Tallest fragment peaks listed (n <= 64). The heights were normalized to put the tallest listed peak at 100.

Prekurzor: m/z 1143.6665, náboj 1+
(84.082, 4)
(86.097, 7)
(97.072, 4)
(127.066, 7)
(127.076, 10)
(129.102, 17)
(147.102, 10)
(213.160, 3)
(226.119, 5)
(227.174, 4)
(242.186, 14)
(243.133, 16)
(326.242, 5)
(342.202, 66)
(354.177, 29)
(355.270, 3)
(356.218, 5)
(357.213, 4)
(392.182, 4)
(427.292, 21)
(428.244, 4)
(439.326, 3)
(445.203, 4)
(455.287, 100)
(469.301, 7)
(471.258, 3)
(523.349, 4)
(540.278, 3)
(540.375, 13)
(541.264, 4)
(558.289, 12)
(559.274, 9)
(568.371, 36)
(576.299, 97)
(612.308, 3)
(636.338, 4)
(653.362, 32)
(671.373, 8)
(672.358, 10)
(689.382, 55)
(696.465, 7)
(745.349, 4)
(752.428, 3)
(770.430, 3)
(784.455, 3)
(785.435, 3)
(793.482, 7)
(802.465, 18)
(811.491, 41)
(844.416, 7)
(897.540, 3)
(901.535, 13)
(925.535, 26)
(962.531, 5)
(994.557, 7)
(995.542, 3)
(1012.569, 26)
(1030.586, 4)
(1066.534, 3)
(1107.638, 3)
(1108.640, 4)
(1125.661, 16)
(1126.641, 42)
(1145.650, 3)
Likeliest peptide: LEVIIKDNSL
Estimated confidence: confident
Not ruled out: none
Mass error: +4.0 ppm
From protein: Cyclin-dependent kinase 7 (CDK7, P50613)
Species: Homo sapiens
Peak identities:
84.082: imm. K-NH3
86.097: imm. L/I
213.160: internal-VI
227.174: internal-II
242.186: internal-IK
243.133: b2
326.242: internal-VII
342.202: b3
355.270: internal-IIK
357.213: internal-IKD
427.292: a4
445.203: internal-KDNS
455.287: b4
471.258: internal-IKDN
540.375: a5
558.289: y5-H2O
559.274: y5-NH3
568.371: b5
576.299: y5
671.373: y6-H2O
672.358: y6-NH3
689.382: y6
696.465: b6
784.455: y7-H2O
785.435: y7-NH3
793.482: b7-H2O
802.465: y7
811.491: b7
897.540: a8
901.535: y8
925.535: b8
994.557: b9-H2O
995.542: b9-NH3
1012.569: b9
1030.586: y9
1125.661: parent-H2O
1126.641: parent-NH3

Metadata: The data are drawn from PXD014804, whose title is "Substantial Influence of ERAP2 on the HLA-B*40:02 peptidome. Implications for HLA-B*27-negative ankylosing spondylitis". The material is from Homo sapiens. Sample details: strain: HMy2.C1R transfected with HLA-B*40:02; material: B lymphoblastoid cells; extract: HLA class I-bound peptides (W6/32 immunoaffinity, acid elution). No enzymatic digestion preceded the measurement of these peptides. Acquisition: HCD on Q Exactive.